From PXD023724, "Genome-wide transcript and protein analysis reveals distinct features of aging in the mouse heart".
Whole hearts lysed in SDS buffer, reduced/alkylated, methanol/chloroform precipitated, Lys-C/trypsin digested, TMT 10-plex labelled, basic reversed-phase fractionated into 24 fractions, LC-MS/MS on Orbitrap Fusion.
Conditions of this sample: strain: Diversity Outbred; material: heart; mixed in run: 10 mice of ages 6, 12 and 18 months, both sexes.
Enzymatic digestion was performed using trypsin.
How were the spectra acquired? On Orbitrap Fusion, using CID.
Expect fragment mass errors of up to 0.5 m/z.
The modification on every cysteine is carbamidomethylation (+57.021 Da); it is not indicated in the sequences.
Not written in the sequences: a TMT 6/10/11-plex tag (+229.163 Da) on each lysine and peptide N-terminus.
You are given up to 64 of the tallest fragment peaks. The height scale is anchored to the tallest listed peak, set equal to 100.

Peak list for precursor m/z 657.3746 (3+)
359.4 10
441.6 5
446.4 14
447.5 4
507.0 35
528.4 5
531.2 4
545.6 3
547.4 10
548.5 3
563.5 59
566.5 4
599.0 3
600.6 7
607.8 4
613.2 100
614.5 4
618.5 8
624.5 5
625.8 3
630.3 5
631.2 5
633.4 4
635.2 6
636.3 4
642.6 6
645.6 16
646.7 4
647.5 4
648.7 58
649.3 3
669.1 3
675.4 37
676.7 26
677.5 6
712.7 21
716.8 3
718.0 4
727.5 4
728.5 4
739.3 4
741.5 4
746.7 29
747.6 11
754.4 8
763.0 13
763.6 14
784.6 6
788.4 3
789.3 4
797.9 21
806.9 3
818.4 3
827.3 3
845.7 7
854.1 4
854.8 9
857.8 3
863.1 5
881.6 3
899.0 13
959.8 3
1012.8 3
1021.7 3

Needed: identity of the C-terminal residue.
R = arginine.

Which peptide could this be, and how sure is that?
{"ANIQPQMLVAGATSIAR": 0.99}

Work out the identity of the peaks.
y3 +IAR at 359.4, y4 +S at 446.4, y5 +T at 547.4, y6 +A at 618.5, y7 +G at 675.4, y8 +A at 746.7, y9 +V at 845.7, y11 2+ +ML at 545.6, b3 +ANI at 528.4, b6 +QPQ at 881.6, b7 +M at 1012.8, b7 2+ at 507.0, b8 2+ +L at 563.5, b9 2+ +V at 613.2, b10 2+ +A at 648.7, b12 2+ +GA at 712.7, b13 2+ +T at 763.0, b15 2+ +SI at 863.1, b16 2+ +A at 899.0, b14-H2O 2+ at 797.9, y4 13C at 447.5, y5 13C at 548.5, y8 13C at 747.6